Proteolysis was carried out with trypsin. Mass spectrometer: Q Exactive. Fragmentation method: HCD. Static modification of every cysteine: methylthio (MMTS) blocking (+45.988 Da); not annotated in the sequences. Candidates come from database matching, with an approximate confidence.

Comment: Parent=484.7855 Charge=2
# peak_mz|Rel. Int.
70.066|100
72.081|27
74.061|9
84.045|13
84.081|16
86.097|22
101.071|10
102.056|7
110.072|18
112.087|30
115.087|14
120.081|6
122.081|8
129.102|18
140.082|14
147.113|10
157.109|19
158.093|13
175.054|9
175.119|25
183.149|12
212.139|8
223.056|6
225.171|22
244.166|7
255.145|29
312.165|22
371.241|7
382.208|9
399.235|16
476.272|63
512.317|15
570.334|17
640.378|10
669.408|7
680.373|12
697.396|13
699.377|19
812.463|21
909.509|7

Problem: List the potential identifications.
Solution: ILERQGPR
Probability: 95%

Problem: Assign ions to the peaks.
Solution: y_1 175.119, b_4 512.317, b_5 640.378, b_6 697.396, y_1-H2O 157.109, y_1-NH3 158.093, y_2-NH3 255.145, y_3-NH3 312.165, b_6-NH3 680.373, a_6 669.408, precursor-NH3++ 476.272, int(LER) 399.235, P immonium 70.066, E-H2O immonium 84.045, L/I immonium 86.097, Q immonium 101.071, E immonium 102.056, R-NH3 immonium 112.087

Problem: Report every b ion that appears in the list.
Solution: b4, b5 and b6.

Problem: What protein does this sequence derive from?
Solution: FHF complex subunit HOOK-interacting protein 1B (FHIP1B, Q8N612), residues 50 to 57.

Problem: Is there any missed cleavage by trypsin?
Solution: missed=1; after R4.